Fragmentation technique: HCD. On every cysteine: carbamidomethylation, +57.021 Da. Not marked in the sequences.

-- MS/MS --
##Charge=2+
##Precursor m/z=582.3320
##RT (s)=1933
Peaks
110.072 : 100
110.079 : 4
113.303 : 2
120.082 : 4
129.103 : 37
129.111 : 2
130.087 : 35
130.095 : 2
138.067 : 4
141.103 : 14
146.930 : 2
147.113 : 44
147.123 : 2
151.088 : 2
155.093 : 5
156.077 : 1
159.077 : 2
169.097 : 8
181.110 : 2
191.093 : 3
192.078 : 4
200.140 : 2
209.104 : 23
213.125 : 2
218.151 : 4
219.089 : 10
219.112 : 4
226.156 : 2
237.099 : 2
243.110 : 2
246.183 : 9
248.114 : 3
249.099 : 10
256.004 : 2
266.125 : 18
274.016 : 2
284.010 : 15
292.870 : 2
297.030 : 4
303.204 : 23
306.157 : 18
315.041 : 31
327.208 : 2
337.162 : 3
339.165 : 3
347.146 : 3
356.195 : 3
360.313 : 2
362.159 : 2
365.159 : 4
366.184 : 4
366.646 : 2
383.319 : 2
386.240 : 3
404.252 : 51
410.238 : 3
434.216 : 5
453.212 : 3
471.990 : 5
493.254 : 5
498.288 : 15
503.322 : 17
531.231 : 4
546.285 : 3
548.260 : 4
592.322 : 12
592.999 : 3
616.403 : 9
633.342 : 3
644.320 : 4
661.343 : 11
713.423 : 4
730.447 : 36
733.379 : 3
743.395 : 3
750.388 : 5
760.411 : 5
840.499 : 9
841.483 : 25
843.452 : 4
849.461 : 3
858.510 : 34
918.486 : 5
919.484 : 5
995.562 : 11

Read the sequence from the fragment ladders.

Precursor m/z = 582.3320, charge = 2+, neutral mass = 1162.649 Da.

y ladder, starting at 19.018 for water plus a proton, read from the C-terminus:
y1 147.113: +128.095 = K
y2 246.183: +99.070 = V
y3 303.204: +57.021 = G
y4 404.252: +101.048 = T
y5 503.322: +99.070 = V
y6 616.403: +113.081 = L/I
y7 730.447: +114.044 = N
y8 858.510: +128.063 = Q
y9 995.562: +137.052 = H
Going from the last y ion to the whole peptide (MH+): 168.09 = possibly A + P

b series, read from the N-terminus, beginning at a proton (1.007):
b2 169.097: +168.090 = possibly A + P
b3 306.157: +137.060 = H
b4 434.216: +128.059 = Q
b5 548.260: +114.044 = N
b6 661.343: +113.083 = L/I
b7 760.411: +99.068 = V
b9 918.486: +158.075 = possibly A + S, or G + T
Taking water and the last b ion from MH+ leaves 227.16 = possibly K + V

From these steps alone: [gap 168.090]HQNLVTGVK. Mass does not tell L from I, so L stands for either.

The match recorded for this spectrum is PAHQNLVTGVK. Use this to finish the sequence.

The gap of 168.090 is PA, calculated 168.090.
Peptide mass: 1162.646 Da (calculated).

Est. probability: 0.99
Interpreted peaks: 110.072 = immonium H, 129.103 = y1-H2O, 130.087 = y1-NH3, 141.103 = a2, 147.113 = y1, 151.088 = b2-H2O, 159.077 = int. TG, 169.097 = b2, 181.110 = int. AH-CO, 209.104 = int. AH, 243.110 = int. QN, 246.183 = y2, 266.125 = int. HQ, 303.204 = y3, 306.157 = b3, 337.162 = int. AHQ, 356.195 = int. QNL, 386.240 = y4-H2O, 404.252 = y4, 434.216 = b4, 493.254 = int. HQNL, 498.288 = y9²⁺, 503.322 = y5, 531.231 = b5-NH3, 548.260 = b5, 616.403 = y6, 644.320 = b6-NH3, 661.343 = b6, 713.423 = y7-NH3, 730.447 = y7, 760.411 = b7, 840.499 = y8-H2O, 841.483 = y8-NH3, 843.452 = b8-H2O, 858.510 = y8, 918.486 = b9, 919.484 = b9 M+1, 995.562 = y9